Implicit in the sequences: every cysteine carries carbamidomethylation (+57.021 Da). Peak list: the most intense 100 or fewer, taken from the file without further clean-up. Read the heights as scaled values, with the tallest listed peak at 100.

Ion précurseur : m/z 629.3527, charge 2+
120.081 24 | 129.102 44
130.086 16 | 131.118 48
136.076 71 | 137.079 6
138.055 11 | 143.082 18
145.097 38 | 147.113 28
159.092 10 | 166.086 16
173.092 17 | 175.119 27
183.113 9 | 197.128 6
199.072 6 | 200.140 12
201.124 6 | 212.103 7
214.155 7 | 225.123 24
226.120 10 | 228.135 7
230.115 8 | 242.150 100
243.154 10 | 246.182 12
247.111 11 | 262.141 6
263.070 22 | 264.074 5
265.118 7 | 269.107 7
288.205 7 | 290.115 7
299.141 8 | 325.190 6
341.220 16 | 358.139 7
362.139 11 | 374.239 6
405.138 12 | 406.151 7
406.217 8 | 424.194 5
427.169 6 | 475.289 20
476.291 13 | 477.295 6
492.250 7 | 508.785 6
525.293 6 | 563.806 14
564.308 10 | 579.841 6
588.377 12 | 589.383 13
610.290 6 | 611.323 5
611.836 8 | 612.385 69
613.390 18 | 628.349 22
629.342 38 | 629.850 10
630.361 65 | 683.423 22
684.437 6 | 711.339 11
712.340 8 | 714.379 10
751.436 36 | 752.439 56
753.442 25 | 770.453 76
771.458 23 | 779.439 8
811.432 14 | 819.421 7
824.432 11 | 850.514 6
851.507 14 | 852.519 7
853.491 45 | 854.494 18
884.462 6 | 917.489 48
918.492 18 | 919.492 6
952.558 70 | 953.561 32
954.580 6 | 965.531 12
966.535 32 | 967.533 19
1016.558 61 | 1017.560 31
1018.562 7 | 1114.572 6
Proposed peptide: LQVM(ox)SAPNLLR, 99%
Error: -0.2 ppm
Explained intensity: 46%
Backbone bonds with an ion: 7 of 10
Cleavage: one end was not made by the enzyme
Residues the ladder does not order: L1-Q2, P7-L9
Matched peaks: 175.119 [y1], 214.155 [a2], 225.123 [b2-NH3], 242.150 [b2], 243.154 [b2 isotope], 288.205 [y2], 325.190 [PNL internal], 341.220 [b3], 508.785 [y9++], 563.806 [y10-H2O++], 564.308 [y10-H2O++ isotope], 612.385 [y5], 613.390 [y5 isotope], 683.423 [y6], 752.439 [y7-H2O], 753.442 [y7-H2O isotope], 770.453 [y7], 771.458 [y7 isotope], 853.491 [y8-CH4SO], 854.494 [y8-CH4SO isotope], 917.489 [y8], 918.492 [y8 isotope], 919.492 [y8 2nd isotope], 952.558 [y9-CH4SO], 953.561 [y9-CH4SO isotope], 1016.558 [y9], 1017.560 [y9 isotope], 1018.562 [y9 2nd isotope]

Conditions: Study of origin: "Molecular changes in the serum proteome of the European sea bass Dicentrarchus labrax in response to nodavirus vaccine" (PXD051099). The sample material stems from Dicentrarchus labrax. Sample details: material: blood serum. Digestion: trypsin. Spectra were acquired on Orbitrap Exploris 480.